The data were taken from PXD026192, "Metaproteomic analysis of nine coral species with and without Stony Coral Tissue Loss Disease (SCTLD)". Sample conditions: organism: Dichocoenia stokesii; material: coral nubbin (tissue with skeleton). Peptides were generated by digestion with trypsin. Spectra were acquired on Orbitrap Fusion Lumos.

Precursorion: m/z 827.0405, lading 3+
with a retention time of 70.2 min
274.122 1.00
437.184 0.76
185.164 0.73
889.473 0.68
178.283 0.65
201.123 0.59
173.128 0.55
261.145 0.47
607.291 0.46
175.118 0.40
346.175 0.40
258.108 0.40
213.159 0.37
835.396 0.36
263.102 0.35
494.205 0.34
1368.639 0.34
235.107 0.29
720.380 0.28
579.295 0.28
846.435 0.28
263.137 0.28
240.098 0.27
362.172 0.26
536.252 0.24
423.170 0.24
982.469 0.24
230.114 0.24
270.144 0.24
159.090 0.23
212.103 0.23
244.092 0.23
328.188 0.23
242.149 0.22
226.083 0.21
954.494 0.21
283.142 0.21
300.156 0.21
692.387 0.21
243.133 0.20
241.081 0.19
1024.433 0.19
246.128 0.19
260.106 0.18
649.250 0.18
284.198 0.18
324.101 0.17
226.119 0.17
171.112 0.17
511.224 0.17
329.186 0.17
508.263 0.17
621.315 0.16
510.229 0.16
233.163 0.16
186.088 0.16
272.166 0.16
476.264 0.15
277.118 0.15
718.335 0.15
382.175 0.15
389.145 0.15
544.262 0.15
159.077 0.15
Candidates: {"LC[Carbamidomethyl]YVALDFEQEMQTAASSSSLE": 0.90}
Modified residues: carbamidomethylation on C2; Monoisotopic mass: 2478.0931 Da; Precursor error: +2.7 ppm; Share of listed intensity explained: 32%; Bonds covered: 8 of 21; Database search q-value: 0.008; Observed mass: 2478.100 Da; Peptide ends: one end was not made by the enzyme; Order not shown by the fragments: L1-C2, E9-S20, L21-E22
Marked peaks: 212.103 is int(AAS-H2O) | 230.114 is int(AAS) | 243.133 is y(2)-H2O | 246.128 is a(2) | 261.145 is y(2) | 274.122 is b(2) | 284.198 is int(VAL) | 300.156 is int(ALD) | 423.170 is int(C[Carbamidomethyl]YV) | 437.184 is b(3) | 494.205 is int(C[Carbamidomethyl]YVA) | 536.252 is b(4) | 579.295 is a(5) | 607.291 is b(5) | 720.380 is b(6) | 835.396 is b(7) | 982.469 is b(8)